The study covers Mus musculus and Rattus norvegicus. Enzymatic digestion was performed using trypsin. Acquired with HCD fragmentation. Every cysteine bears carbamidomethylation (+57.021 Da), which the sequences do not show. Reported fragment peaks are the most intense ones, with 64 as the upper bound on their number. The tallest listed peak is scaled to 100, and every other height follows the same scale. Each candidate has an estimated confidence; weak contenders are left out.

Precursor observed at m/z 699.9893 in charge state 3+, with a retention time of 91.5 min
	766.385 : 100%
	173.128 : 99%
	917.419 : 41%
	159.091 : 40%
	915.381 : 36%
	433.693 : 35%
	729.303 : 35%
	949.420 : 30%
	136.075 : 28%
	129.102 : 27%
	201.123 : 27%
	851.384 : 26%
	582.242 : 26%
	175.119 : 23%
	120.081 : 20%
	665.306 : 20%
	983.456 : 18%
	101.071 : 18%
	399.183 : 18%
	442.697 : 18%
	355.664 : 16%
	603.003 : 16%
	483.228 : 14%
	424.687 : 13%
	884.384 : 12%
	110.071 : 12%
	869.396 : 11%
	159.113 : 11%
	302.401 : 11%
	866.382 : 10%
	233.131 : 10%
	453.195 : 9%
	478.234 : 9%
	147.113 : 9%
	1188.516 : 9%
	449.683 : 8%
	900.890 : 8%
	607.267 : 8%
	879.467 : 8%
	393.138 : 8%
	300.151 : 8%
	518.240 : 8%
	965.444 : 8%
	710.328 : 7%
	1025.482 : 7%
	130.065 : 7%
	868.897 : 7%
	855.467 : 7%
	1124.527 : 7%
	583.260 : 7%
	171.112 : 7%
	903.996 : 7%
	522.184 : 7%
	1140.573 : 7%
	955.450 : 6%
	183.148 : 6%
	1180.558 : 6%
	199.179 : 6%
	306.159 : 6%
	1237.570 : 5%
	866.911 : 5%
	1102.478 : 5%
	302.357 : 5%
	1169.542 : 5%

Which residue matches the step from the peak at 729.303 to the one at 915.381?
The two peaks differ by 186.078; this matches tryptophan (W), residue mass 186.079.

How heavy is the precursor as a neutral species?
2096.946 Da. Working: subtract the proton mass 1.00728 from the m/z, then multiply by 3.

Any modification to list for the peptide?
Yes, it has oxidation on M15.

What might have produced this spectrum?
TVPPYSHQSSVWFEM(ox)MR
Estimated probability: 85%
Other candidates: TVPPYSHQSSVWFEMM(ox)R - 15%
The doubt is over which residue is modified.

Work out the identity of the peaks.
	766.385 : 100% [?]
	173.128 : 99% [a2]
	917.419 : 41% [y15-64^2]
	159.091 : 40% [imm W]
	915.381 : 36% [y6]
	433.693 : 35% [?]
	729.303 : 35% [y5]
	949.420 : 30% [y15^2]
	136.075 : 28% [imm Y]
	129.102 : 27% [?]
	201.123 : 27% [b2]
	851.384 : 26% [y6-64]
	582.242 : 26% [y4]
	175.119 : 23% [y1]
	120.081 : 20% [imm F]
	665.306 : 20% [y5-64]
	983.456 : 18% [?]
	101.071 : 18% [imm Q]
	399.183 : 18% [?]
	442.697 : 18% [?]
	355.664 : 16% [?]
	603.003 : 16% [?]
	483.228 : 14% [?]
	424.687 : 13% [?]
	884.384 : 12% [?]
	110.071 : 12% [imm H]
	869.396 : 11% [y14-64^2 iso1]
	159.113 : 11% [?]
	302.401 : 11% [?]
	866.382 : 10% [?]
	233.131 : 10% [?]
	453.195 : 9% [y3]
	478.234 : 9% [?]
	147.113 : 9% [?]
	1188.516 : 9% [y9]
	449.683 : 8% [y6-17^2]
	900.890 : 8% [y14^2]
	607.267 : 8% [?]
	879.467 : 8% [?]
	393.138 : 8% [?]
	300.151 : 8% [?]
	518.240 : 8% [y4-64]
	965.444 : 8% [?]
	710.328 : 7% [internal PPYSHQ]
	1025.482 : 7% [?]
	130.065 : 7% [?]
	868.897 : 7% [y14-64^2]
	855.467 : 7% [?]
	1124.527 : 7% [y9-64]
	583.260 : 7% [?]
	171.112 : 7% [?]
	903.996 : 7% [?]
	522.184 : 7% [?]
	1140.573 : 7% [?]
	955.450 : 6% [?]
	183.148 : 6% [?]
	1180.558 : 6% [?]
	199.179 : 6% [?]
	306.159 : 6% [y2]
	1237.570 : 5% [?]
	866.911 : 5% [?]
	1102.478 : 5% [?]
	302.357 : 5% [?]
	1169.542 : 5% [?]
Probably mixed in: YGGDEIPFSPYR [z=2] - b4 393.14, b5 522.18, y6 766.39, y7 879.47, y10 1180.56, y11 1237.57